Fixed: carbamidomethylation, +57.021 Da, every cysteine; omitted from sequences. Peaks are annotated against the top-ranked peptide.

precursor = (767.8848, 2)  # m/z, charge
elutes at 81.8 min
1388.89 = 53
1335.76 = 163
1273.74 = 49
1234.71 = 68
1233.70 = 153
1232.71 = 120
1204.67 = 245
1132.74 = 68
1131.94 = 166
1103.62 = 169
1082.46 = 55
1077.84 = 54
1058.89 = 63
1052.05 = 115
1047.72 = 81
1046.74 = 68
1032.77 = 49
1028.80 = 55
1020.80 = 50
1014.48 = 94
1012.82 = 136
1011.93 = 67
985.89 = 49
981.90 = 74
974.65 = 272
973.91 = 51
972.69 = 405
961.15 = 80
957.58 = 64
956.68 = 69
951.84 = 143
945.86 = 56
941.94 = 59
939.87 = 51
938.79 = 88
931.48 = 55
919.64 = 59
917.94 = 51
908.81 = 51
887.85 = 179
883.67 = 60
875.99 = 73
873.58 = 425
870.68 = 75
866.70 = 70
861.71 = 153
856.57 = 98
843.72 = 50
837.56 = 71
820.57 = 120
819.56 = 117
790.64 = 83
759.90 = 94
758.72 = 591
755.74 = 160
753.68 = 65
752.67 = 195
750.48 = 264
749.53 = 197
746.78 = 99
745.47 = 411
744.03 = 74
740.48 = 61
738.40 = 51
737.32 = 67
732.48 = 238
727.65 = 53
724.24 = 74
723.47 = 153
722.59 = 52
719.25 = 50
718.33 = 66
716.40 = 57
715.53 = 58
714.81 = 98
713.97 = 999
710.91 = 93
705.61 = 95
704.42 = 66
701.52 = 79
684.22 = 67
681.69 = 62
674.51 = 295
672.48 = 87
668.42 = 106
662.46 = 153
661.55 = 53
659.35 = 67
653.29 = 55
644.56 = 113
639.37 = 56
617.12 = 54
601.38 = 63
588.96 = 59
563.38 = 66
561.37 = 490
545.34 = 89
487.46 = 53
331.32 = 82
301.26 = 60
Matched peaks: 561.37 (y5) | 674.51 (y6 +I) | 745.47 (y7 +A) | 873.58 (y8 +Q) | 972.69 (y9 +V) | 1103.62 (y10 +M) | 1335.76 (y12 +MT) | 668.42 (y12²⁺) | 732.48 (y13²⁺ +Q) | 563.38 (b5) | 662.46 (b6 +V) | 974.65 (b9 +QAI) | 1388.89 (b13) | 856.57 (y8-NH3) | 545.34 (b5-H2O) | 956.68 (b9-H2O) | 331.32 (y3 or b3) | 1204.67 (b11 or y11) | 758.72 (parent-H2O²⁺)
Possible peptides:
#1 AQMTMVQAIN(+0.98)DALK, moderate

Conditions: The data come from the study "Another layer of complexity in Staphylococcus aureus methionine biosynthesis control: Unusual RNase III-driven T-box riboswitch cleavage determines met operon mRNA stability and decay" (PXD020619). The sample derives from Staphylococcus aureus subsp. aureus str. Newman. Sample conditions: strain: Newman; material: cells; medium: chemically defined medium without methionine; treatment: methionine addition after methionine deprivation; dose: 10 mM methionine; time: 240 min after methionine addition; method: Orbitrap Elite, label-free. Protein cleavage by trypsin. Fragmented using CID. MS2 resolution: low (0.5 m/z tolerance).